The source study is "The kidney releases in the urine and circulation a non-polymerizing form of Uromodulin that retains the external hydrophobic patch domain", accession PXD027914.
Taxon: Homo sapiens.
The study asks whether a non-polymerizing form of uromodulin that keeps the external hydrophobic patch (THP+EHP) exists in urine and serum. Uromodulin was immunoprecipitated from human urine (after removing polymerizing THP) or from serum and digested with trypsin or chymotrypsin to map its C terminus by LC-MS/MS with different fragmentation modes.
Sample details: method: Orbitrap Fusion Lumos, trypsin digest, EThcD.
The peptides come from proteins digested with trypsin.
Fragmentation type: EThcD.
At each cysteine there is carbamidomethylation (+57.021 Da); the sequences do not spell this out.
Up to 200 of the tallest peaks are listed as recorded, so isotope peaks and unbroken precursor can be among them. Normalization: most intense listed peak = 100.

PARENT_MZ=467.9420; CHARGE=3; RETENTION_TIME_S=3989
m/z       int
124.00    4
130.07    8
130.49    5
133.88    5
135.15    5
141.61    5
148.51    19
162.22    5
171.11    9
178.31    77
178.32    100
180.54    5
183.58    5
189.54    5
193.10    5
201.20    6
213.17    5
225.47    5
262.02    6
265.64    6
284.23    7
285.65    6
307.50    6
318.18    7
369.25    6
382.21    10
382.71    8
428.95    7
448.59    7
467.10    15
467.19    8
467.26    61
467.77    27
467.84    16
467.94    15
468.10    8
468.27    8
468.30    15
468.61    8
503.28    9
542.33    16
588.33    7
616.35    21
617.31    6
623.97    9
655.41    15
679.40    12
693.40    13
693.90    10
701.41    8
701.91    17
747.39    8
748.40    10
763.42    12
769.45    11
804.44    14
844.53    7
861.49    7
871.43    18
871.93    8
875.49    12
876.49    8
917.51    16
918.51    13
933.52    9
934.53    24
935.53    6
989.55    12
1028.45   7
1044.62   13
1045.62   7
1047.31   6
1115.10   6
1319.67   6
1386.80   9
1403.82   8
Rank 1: IPSVQINFKDLK - near certain, 99%
Elemental formula: C65H108N16O18
Calculated mass: 1400.8028 Da
Mass error: +1.0 ppm
Source protein: Apolipoprotein B-100 (APOB, P04114)
Protein's organism: Homo sapiens
Measured neutral mass: 1400.804 Da
Order not fixed by the main ion series: I1-P2, S3-V4, F8-K9, D10-K12
What each peak is:
* 467.94 = precursor^3+
* 468.27 = precursor^3+ isotope
* 468.61 = precursor^3+ 2nd isotope
* 542.33 = c5
* 588.33 = z10^2+
* 655.41 = c6
* 701.41 = precursor^2+
* 748.40 = z6
* 769.45 = c7
* 861.49 = z7
* 989.55 = z8
* 1044.62 = c9
* 1045.62 = c9 isotope